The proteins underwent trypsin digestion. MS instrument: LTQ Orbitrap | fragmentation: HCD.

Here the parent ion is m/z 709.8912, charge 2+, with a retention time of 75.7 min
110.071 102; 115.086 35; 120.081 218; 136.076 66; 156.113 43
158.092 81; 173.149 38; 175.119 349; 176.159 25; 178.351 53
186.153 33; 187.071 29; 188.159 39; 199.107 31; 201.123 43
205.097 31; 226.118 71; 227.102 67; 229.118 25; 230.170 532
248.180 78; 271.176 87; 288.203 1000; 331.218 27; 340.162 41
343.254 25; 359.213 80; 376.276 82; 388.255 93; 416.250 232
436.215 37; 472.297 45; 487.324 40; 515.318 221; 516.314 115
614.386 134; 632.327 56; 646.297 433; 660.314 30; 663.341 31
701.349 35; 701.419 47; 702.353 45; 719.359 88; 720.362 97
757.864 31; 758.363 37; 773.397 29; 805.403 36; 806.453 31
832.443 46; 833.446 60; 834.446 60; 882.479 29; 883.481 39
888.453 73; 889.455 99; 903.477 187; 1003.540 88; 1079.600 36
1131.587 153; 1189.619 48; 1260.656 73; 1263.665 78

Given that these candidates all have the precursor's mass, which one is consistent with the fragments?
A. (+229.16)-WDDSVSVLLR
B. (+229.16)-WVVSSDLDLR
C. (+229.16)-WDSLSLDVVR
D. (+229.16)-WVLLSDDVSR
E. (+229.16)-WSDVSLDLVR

Chosen: B ((+229.16)-WVVSSDLDLR). How many b and y ions match? 6 for A, 11 for B, 3 for C, 4 for D and 3 for E.

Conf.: very high, 99%
Assignments: y1 at 175.119 | y2 at 288.203 | y4 at 516.314 | y7 at 805.403 | y9 at 1003.540 | b1 at 416.250 | b2 at 515.318 | b3 at 614.386 | b4 at 701.419 | b6 at 903.477 | b8 at 1131.587 | y1-NH3 at 158.092 | y2-NH3 at 271.176 | y6-NH3 at 701.349 | a1 at 388.255 | a2 at 487.324 | internal DL-CO at 201.123 | internal DL at 229.118 | cleaved tag at 230.170